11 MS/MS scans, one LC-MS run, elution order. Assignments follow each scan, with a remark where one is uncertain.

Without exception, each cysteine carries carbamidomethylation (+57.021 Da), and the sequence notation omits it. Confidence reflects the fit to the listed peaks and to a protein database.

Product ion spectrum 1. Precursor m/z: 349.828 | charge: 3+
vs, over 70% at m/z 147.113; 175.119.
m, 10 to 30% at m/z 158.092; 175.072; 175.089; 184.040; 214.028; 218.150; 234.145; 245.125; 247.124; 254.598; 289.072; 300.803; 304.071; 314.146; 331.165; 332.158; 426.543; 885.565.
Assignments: no ion series assigned
Proposed peptides: no peptide assigned

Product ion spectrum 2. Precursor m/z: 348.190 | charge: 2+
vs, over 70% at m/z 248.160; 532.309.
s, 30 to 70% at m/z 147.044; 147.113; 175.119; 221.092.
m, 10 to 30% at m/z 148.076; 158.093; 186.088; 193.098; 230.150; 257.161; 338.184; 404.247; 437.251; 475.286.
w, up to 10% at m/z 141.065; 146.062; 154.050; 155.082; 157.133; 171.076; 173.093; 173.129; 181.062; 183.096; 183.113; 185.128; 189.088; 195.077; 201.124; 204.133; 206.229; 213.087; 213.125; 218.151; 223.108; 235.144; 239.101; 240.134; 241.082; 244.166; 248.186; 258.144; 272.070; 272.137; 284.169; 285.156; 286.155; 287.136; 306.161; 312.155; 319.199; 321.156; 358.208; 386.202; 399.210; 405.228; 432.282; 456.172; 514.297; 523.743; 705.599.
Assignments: 147.11 -> y1 +K | 248.16 -> y2 +T | 404.25 -> y4 +GV | 475.29 -> y5 +A | 532.31 -> y6 +G | 221.09 -> b2 +YG | 230.15 -> y2-H2O | 514.30 -> y6-H2O | 258.14 -> y6-NH3 2+ | 193.10 -> a2 | 173.13 -> int VT-CO | 183.11 -> int VT-H2O | 186.09 -> int GAG | 201.12 -> int VT | 285.16 -> int GAGV
Proposed peptides:
1. YGAGVTK [leaning]

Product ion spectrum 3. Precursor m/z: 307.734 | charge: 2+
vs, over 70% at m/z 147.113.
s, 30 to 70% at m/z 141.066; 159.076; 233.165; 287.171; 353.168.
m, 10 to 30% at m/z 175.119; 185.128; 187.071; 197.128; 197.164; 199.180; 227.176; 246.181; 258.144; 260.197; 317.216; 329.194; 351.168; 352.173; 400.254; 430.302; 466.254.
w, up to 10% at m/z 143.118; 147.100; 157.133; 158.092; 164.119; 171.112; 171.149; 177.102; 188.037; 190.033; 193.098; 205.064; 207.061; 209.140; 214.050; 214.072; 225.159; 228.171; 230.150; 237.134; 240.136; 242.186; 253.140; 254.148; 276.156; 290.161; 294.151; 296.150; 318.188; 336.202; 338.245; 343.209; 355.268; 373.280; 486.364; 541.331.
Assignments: no ion series assigned
Proposed peptides: no reliable match

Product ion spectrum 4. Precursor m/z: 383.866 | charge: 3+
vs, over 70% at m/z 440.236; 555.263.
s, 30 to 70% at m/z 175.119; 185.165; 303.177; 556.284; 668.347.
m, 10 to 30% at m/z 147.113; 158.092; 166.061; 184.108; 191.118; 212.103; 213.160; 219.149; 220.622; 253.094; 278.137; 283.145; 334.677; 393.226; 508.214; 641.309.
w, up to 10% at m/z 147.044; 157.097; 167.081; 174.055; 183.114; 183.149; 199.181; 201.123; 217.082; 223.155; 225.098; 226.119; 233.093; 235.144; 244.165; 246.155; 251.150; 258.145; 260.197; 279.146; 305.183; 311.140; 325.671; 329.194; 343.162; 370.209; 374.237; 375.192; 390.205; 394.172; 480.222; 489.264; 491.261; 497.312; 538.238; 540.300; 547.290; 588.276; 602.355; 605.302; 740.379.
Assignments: 175.12 -> y1 +R | 390.21 -> y3 +NT | 641.31 -> y5 +NH | 740.38 -> y6 +V | 158.09 -> y1-NH3 | 491.26 -> b4-H2O | 605.30 -> b5-H2O | 235.14 -> a2
Proposed peptides:
1. VYFVNHNTR [tentative]

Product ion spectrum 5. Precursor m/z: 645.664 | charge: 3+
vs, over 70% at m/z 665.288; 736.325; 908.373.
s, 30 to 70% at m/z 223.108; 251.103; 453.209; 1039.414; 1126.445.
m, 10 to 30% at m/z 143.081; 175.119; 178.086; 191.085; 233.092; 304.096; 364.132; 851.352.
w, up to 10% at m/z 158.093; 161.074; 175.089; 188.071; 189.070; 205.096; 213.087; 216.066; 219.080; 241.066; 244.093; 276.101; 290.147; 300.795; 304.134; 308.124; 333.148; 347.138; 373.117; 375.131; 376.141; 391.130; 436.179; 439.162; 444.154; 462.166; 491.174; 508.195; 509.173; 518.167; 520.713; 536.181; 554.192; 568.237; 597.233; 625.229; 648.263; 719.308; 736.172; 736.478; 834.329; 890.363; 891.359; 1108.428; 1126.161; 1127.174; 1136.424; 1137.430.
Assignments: no ion series assigned
Proposed peptides: no confident match

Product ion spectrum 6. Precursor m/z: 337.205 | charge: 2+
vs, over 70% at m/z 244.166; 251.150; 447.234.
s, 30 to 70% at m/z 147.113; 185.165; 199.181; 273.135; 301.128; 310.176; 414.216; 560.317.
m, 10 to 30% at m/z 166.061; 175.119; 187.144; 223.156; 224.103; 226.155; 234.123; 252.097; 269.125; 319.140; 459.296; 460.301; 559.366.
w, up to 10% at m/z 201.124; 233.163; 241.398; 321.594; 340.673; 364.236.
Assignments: no ion series assigned
Proposed peptides: unknown

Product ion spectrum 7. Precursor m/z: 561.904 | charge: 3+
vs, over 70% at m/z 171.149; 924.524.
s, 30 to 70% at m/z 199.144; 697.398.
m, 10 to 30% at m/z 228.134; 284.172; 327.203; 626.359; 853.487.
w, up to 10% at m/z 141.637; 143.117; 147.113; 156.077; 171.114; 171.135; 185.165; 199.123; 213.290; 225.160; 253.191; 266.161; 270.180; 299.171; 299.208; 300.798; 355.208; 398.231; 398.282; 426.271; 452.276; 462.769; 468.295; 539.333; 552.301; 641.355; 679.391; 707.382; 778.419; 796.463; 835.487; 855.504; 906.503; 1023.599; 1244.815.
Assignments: no ion series assigned
Proposed peptides: unassigned
A peptide near this m/z would explain some peaks: VVAGVASALAHK (2+, m/z 561.83): 147.11 -> y1 | 199.14 -> b2 | 270.18 -> b3 | 284.17 -> y2 | 327.20 -> b4 | 355.21 -> y3 | 426.27 -> b5 | 468.30 -> y4 | 539.33 -> y5 | 626.36 -> y6 | 697.40 -> y7 | 796.46 -> y8 | 853.49 -> y9 | 924.52 -> y10 | 1023.60 -> y11

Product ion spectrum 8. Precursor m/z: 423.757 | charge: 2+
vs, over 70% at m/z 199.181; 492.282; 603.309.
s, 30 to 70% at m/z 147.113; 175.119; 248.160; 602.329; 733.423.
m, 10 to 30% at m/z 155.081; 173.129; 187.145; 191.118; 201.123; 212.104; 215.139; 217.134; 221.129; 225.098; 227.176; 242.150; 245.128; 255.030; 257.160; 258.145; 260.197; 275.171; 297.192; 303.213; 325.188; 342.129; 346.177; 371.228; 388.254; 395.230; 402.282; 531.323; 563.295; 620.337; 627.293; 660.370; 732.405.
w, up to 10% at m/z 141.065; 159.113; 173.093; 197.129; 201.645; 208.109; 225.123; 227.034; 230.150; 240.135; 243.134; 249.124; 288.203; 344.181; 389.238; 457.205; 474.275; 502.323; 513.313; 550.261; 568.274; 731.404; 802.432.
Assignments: 147.11 -> y1 +K | 248.16 -> y2 +T | 395.23 -> y3 +F | 492.28 -> y4 +P | 620.34 -> y5 +Q | 733.42 -> y6 +L | 227.18 -> b2 +IL | 230.15 -> y2-H2O | 474.28 -> y4-H2O | 602.33 -> y5-H2O | 603.31 -> y5-NH3 | 199.18 -> a2 | 217.13 -> int PF-CO | 221.13 -> int FT-CO | 242.15 -> int LQ | 245.13 -> int PF | 249.12 -> int FT | 346.18 -> int PFT
Proposed peptides:
1. ILQPFTK [confident]
Theoretical neutral mass: 845.5011 Da
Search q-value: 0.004
Residues whose order the peaks leave open: none

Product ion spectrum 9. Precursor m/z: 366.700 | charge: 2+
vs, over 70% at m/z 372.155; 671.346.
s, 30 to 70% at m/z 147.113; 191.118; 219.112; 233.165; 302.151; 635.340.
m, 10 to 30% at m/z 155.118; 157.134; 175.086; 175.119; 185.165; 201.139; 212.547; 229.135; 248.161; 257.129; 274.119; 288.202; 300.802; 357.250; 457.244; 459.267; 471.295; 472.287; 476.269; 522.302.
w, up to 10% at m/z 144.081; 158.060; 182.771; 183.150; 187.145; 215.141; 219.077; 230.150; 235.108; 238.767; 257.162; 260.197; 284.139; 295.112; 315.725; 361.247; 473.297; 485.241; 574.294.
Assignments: no ion series assigned
Proposed peptides: no confident match

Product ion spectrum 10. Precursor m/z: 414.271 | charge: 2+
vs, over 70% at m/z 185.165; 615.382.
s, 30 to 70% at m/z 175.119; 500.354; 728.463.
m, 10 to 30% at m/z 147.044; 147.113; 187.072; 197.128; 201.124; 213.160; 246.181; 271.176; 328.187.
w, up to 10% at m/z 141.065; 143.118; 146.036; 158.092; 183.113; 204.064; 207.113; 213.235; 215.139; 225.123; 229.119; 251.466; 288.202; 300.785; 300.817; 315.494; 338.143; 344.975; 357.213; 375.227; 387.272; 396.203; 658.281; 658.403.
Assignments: 175.12 -> y1 +R | 288.20 -> y2 +L | 387.27 -> y3 +V | 500.35 -> y4 +L | 615.38 -> y5 +D | 728.46 -> y6 +L | 213.16 -> b2 +VL | 328.19 -> b3 +D | 158.09 -> y1-NH3 | 271.18 -> y2-NH3 | 185.17 -> a2 | 201.12 -> int LD-CO | 229.12 -> int LD
Proposed peptides:
1. VLDLVLR [fairly confident]
Theoretical neutral mass: 826.5276 Da
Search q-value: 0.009
Residues whose order the peaks leave open: none

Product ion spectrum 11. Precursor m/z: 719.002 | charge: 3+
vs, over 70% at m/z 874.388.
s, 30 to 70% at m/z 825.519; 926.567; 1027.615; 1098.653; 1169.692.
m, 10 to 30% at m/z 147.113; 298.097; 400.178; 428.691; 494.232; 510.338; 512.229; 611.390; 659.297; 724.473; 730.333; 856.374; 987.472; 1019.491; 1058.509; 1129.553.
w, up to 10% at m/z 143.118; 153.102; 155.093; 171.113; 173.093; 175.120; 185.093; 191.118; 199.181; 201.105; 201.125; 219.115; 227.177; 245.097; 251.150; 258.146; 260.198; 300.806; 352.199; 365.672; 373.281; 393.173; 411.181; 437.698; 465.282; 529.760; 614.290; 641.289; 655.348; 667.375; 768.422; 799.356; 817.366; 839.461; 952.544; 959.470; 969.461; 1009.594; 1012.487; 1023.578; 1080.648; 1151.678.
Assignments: no ion series assigned
Proposed peptides: unknown
A peptide near this m/z would explain some peaks: HCLTFASGLAATTTITHLLK (3+, m/z 719.39): 147.11 -> y1 | 260.20 -> y2 | 298.10 -> b2 | 373.28 -> y3 | 411.18 -> b3 | 510.34 -> y4 | 512.23 -> b4 | 611.39 -> y5 | 659.30 -> b5 | 724.47 -> y6 | 730.33 -> b6 | 817.37 -> b7 | 825.52 -> y7 | 874.39 -> b8 | 926.57 -> y8 | 987.47 -> b9 | 1027.62 -> y9 | 1058.51 -> b10 | 1098.65 -> y10 | 1129.55 -> b11 | 1169.69 -> y11

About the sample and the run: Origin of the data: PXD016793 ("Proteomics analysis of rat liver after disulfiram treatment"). The specimen is from Rattus norvegicus. Experimental condition: strain: Sprague-Dawley; material: liver; treatment: none (standard diet alone); dose: 0 mg/kg body weight; medium: standard diet; time: 12 weeks. The protease here was trypsin. How were the spectra acquired? On Q Exactive, using HCD.